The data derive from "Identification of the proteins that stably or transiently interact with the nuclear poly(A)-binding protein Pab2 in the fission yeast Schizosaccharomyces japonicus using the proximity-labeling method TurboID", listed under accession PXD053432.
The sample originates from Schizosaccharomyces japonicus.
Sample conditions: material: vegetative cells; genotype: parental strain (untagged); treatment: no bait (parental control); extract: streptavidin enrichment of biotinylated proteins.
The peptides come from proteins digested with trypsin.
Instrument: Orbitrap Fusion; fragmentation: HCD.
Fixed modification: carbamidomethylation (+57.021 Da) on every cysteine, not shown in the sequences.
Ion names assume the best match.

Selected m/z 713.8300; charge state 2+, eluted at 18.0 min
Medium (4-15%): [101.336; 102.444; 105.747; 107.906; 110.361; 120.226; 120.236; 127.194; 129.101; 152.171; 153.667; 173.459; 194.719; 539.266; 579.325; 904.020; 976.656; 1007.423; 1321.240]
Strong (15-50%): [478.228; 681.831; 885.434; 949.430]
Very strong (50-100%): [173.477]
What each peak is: y8 at 949.430 | b4 at 478.228 | y1-H2O at 129.101 | y8-CH4SO at 885.434 | p-CH4SO++ at 681.831
Interpretation: KFSDPEVQSDM(ox)K 0.60
Neutral mass: 1425.645 Da